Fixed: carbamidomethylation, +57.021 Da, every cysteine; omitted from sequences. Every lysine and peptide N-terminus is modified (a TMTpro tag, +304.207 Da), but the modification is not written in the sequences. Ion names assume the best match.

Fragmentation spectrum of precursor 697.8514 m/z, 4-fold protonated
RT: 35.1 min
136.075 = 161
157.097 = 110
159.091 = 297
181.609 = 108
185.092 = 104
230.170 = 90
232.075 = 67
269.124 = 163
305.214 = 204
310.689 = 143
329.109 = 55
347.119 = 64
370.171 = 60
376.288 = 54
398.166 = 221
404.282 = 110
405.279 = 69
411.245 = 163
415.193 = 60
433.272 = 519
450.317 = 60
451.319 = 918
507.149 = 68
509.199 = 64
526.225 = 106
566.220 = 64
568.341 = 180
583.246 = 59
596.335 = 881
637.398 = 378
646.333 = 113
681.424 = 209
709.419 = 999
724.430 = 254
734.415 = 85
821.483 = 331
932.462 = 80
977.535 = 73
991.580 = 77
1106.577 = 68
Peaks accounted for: {"451.319": "y1 +K", "637.398": "y2 +W", "724.430": "y3 +S", "821.483": "y4 +P", "411.245": "y4^2", "433.272": "b1 +Q", "596.335": "b2 +Y", "709.419": "b3 +L", "977.535": "b6 +PGN", "1106.577": "b7 +E", "310.689": "y2-NH3^2", "405.279": "a1", "568.341": "a2", "681.424": "a3", "157.097": "internal GV", "185.092": "internal PS", "232.075": "internal AC", "269.124": "internal PGN", "347.119": "internal SGSD", "398.166": "internal PGNE", "526.225": "internal PGNEQ", "583.246": "internal PGNEQG", "136.075": "immonium Y", "159.091": "immonium W", "305.214": "whole tag"}
Likeliest peptide: QYLPGNEQGVACSGSDPSWK
Conf.: strong
Theoretical neutral mass: 2787.3783 Da
Backbone bonds with an ion: 9 of 19
Source protein: Probable cytosolic iron-sulfur protein assembly protein CIAO1 (CIAO1, O76071)
Protein's organism: Homo sapiens
Neutral mass: 2787.376 Da

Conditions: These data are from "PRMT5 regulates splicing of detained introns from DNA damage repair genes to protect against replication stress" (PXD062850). Taxon: Homo sapiens. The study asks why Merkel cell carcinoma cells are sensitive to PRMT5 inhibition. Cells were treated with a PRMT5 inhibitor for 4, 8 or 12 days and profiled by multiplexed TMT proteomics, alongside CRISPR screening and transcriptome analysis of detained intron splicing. Experimental condition: material: Merkel cell carcinoma cells. The enzyme used for digestion was trypsin. Acquisition: HCD on Orbitrap Eclipse.